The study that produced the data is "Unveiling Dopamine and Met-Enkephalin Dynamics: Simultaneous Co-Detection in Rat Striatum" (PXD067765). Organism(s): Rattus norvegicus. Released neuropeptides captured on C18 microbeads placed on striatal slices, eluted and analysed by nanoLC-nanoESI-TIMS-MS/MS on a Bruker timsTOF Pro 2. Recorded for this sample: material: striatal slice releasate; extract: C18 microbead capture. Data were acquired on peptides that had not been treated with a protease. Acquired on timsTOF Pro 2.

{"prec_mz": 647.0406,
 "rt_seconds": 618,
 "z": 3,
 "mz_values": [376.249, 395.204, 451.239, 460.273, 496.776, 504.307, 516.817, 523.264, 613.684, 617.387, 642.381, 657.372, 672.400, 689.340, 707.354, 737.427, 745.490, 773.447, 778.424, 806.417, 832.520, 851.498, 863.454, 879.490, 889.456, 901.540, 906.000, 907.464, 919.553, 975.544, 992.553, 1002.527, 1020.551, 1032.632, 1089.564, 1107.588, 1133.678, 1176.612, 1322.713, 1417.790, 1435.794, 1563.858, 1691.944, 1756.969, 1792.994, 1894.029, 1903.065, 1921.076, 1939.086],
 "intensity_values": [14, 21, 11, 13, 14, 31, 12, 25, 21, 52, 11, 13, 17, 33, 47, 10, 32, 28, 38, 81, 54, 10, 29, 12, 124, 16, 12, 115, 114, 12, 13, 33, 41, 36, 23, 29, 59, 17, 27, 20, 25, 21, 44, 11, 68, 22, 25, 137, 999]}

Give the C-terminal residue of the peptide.
It is lysine (K).

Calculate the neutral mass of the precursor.
The value is 1938.100 Da, the product of (m/z − 1.00728) and 3.

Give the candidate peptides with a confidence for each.
THRQPSVTISSKIQKTK
Confidence: high

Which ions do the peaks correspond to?
m/z 376.249: y3
m/z 395.204: b3
m/z 460.273: y8++
m/z 504.307: y4
m/z 516.817: y9++
m/z 523.264: b4
m/z 617.387: y5
m/z 689.340: b6-H2O
m/z 707.354: b6
m/z 745.490: y6
m/z 778.424: a7
m/z 806.417: b7
m/z 832.520: y7
m/z 889.456: b8-H2O
m/z 901.540: y8-H2O
m/z 907.464: b8
m/z 919.553: y8
m/z 992.553: a9
m/z 1002.527: b9-H2O
m/z 1020.551: b9
m/z 1032.632: y9
m/z 1089.564: b10-H2O
m/z 1107.588: b10
m/z 1133.678: y10
m/z 1176.612: b11-H2O
m/z 1322.713: b12
m/z 1417.790: b13-H2O
m/z 1435.794: b13
m/z 1563.858: b14
m/z 1691.944: b15
m/z 1792.994: b16
m/z 1939.086: parent

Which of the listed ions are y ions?
y3, y4, y5, y6, y7, y8, y9 and y10.

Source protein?
Neurofilament medium polypeptide (Nefm, P12839), residues 424 to 440.

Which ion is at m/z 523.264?
At m/z 523.264: b4, corresponding to the first 4 residues (THRQ), charge 1+.

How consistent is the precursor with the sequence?
The error is -0.6 ppm, given a calculated m/z of 647.0410.